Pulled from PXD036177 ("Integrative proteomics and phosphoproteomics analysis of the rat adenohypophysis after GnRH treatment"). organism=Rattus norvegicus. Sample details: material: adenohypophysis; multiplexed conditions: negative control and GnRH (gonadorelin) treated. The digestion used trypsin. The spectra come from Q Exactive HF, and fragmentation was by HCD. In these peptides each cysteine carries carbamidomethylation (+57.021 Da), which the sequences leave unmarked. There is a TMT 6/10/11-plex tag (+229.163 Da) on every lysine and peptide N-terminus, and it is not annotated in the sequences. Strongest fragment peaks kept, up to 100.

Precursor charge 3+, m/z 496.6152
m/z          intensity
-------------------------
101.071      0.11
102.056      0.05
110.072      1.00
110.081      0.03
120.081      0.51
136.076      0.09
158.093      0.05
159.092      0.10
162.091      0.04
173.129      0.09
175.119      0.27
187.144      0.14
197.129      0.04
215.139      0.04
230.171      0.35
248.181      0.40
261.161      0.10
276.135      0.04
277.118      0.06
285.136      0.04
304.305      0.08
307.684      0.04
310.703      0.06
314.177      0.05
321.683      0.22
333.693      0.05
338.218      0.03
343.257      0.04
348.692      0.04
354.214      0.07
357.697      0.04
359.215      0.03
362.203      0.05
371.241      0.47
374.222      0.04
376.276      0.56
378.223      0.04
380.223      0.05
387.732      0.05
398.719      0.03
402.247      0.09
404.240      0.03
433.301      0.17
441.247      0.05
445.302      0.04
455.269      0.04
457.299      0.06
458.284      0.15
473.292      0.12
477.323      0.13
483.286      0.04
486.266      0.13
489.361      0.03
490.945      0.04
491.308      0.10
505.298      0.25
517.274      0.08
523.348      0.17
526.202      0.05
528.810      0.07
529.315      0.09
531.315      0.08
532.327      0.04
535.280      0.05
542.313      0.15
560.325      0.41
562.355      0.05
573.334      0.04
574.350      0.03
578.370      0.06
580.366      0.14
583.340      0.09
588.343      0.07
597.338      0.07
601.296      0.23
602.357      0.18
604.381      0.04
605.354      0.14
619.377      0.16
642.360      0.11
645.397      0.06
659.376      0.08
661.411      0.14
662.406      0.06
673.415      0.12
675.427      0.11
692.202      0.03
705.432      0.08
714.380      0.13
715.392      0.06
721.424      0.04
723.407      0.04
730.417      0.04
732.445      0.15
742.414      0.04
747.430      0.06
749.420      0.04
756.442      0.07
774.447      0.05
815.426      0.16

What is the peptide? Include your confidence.
SGVSITIDDPVR
Confidence: 99%

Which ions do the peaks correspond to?
  371.241 y3
  560.325 b4
  230.171 tag ion
  175.119 y1
  601.296 y5
  815.426 y7
  542.313 b4-H2O
  486.266 y4
  714.380 y6
  673.415 b5
  473.292 b3
  756.442 b6-H2O
  354.214 y3-NH3
  158.093 y1-NH3
  774.447 b6
  348.692 y6-H2O++
  357.697 y6++
  374.222 b2
  445.302 a3
  532.327 a4
  490.945 parent-NH3+++

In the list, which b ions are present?
b2, b3, b4, b5 and b6.